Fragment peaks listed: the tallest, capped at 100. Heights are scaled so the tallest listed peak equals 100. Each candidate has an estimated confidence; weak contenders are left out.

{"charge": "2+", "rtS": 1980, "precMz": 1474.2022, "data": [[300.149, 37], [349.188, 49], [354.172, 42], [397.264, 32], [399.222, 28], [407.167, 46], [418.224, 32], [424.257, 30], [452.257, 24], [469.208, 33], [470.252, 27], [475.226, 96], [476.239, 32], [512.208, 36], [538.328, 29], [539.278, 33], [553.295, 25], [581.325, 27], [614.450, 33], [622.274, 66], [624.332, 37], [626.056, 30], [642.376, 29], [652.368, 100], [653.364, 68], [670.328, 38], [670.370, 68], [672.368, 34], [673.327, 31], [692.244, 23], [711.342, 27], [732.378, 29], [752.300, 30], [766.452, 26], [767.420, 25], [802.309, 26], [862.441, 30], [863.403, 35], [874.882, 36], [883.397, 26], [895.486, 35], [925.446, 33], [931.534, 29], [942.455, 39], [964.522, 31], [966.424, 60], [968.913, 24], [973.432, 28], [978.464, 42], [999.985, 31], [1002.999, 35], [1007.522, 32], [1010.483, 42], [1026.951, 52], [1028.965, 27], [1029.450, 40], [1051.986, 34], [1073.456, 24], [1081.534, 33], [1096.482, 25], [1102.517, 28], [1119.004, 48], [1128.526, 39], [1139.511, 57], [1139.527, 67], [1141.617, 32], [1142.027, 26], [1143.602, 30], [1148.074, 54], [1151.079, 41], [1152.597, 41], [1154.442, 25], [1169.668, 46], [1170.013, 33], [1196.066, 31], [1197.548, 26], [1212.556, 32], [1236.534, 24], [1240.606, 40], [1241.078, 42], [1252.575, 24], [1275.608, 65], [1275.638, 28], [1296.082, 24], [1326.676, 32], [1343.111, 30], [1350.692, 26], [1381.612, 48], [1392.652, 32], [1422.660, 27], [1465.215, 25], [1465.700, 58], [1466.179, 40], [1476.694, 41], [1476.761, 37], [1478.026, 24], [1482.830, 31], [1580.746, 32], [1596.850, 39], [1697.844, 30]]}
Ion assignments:
mz,ion
418.224,y3+ +WGR
622.274,y5+ +M[Oxidation]G
966.424,y8+ +C[Carbamidomethyl]LA
1252.575,y11+ +GTQ
1580.746,y14+ +LSQ
1026.951,y18++
1139.527,y20++ +PQ
1196.066,y21++ +L
399.222,b4+
470.252,b5+ +A
670.370,b7+ +SL
767.420,b8+ +P
895.486,b9+ +Q
452.257,b5-H2O+
539.278,b6-H2O+
652.368,b7-H2O+
642.376,a7+
1465.215,precursor-H2O++
1465.700,precursor-NH3++
Peptide: EVAVASLPQQDQTLSQGTQC[Carbamidomethyl]LAM[Oxidation]GWGR, fairly high
Modifications: carbamidomethylation on C20 and oxidation on M23
Formula: C123H199N37O43S2
Monoisotopic mass: 2946.3964 Da
Precursor error: -2.2 ppm
Matched intensity: 22%
Cleavages seen: 11 of 26
Species: Mus musculus
Measured neutral mass: 2946.390 Da
Order not shown by the fragments: E1-V4, Q10-T13, L14-Q16, G17-Q19, C20-A22, M23-G24, W25-R27

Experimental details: This one is from Mus musculus. Macrophages isolated from spleen and liver, plus peripheral blood mononuclear cells, from mice; metabolomic and proteomic LC-MS on a timsTOF Pro 2. Recorded for this sample: material: spleen macrophages; health: beta-thalassemia; genotype: Hbbth3/+ (heterozygous beta1/beta2 globin deletion). Enzymatic digestion was performed using trypsin. For these measurements the instrument was timsTOF Pro 2.